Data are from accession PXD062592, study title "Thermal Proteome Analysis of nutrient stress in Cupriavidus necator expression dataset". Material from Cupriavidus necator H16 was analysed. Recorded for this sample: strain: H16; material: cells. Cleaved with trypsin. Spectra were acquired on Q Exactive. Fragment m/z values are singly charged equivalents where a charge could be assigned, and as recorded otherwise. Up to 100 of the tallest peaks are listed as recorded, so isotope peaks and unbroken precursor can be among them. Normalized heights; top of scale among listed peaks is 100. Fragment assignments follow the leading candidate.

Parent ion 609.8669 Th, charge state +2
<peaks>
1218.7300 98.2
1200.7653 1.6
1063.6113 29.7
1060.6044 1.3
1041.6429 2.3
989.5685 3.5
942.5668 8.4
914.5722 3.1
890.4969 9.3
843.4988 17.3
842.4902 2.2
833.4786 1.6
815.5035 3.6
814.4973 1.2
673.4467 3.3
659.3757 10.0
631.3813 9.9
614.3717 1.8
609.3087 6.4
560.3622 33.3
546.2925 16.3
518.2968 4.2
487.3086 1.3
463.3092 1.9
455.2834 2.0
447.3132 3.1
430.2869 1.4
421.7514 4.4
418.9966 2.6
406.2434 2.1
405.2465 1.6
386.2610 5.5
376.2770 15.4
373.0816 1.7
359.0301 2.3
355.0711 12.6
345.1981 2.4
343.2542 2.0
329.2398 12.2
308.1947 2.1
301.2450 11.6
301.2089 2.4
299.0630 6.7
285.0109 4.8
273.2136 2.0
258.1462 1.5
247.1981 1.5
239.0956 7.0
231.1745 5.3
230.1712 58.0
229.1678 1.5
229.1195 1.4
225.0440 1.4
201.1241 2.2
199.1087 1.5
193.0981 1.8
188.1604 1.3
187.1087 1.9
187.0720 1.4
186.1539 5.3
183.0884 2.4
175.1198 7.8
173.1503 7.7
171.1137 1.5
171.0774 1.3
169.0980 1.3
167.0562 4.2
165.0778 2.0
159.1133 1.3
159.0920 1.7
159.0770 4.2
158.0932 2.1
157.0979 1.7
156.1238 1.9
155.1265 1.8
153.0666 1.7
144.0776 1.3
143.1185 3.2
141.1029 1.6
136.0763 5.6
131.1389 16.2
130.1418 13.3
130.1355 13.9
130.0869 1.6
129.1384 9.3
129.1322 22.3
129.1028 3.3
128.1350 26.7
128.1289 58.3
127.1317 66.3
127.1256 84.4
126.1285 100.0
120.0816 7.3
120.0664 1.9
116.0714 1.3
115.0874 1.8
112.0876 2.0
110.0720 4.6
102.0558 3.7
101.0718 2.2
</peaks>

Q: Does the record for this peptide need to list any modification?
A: Yes. Reportable: a TMT 6/10/11-plex tag on the N-terminus, carbamidomethylation on C3 and a TMT 6/10/11-plex tag on K7.

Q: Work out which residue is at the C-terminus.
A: Lysine, K.

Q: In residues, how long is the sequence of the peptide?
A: 7 residues long.

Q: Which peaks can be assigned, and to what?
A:
ion	m/z
tag reporter	126.13
tag reporter	127.13
tag reporter	127.13
tag reporter	128.13
tag reporter	128.14
tag reporter	129.13
tag reporter	129.14
tag reporter	130.14
tag reporter	130.14
tag reporter	131.14
cleaved tag	230.17
cleaved tag isotope	231.17
a1	301.25
b1	329.24
y1	376.28
b2	386.26
y2	463.31
a3	518.30
b3	546.29
y3	560.36
a4	631.38
b4	659.38
y4	673.45
y5	833.48
y6	890.50
precursor	1218.73

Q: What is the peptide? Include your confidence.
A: [+229.1629]-VGC[+57.0215]IPSK[+229.1629] - secure

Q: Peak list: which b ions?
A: b1, b2, b3 and b4.

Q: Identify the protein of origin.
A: Dihydrolipoyl dehydrogenase (odhL, P52992), residues 54 to 60; number of other genes with the same peptide: 1.

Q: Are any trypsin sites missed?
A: No.

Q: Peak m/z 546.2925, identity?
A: Identity of m/z 546.2925: b3 - the first 3 residues (VGC), charge 1+.